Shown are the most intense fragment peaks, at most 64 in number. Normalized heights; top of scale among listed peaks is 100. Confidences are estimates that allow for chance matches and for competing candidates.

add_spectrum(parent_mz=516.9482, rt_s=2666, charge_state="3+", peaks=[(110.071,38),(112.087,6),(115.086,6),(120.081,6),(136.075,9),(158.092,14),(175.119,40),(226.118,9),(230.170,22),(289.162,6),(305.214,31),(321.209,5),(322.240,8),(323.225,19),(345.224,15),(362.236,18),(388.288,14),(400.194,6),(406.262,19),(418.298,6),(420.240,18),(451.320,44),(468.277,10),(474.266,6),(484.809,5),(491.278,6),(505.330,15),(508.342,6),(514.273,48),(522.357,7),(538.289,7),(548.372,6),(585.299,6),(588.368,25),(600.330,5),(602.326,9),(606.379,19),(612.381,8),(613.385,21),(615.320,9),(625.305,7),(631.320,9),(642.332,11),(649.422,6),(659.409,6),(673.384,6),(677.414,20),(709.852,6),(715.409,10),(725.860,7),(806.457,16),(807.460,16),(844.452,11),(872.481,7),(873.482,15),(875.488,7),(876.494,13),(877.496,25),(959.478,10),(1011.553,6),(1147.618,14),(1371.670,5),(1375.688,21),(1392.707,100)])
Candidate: [TMTpro]-ERDELQEGLR (99%)
Mods: a TMTpro tag on the N-terminus
Formula: C58[13C]7H110N18[15N]2O23
Bonds covered: 8 of 9
Protein: Rab GTPase-binding effector protein 2 (Rabep2, Q91WG2)
Protein positions: 297-306
Organism: Mus musculus
Observed mass: 1547.823 Da
Order not shown by the fragments: E1-R2
Identified fragments: y1 at 175.119, whole tag at 305.214, a1 at 406.262, y3 at 345.224, y1-NH3 at 158.092, y7 at 844.452, y6 at 715.409, y8 at 959.478, y5 at 602.326, b8^2 at 631.320, b6^2 at 538.289, y4 at 474.266, imm R-NH3 at 112.087, y5-NH3 at 585.299

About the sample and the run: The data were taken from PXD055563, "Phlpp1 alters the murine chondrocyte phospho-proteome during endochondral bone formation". The sample was sourced from Mus musculus. The enzyme used for digestion was trypsin. The mass spectrometer was Orbitrap Fusion Lumos.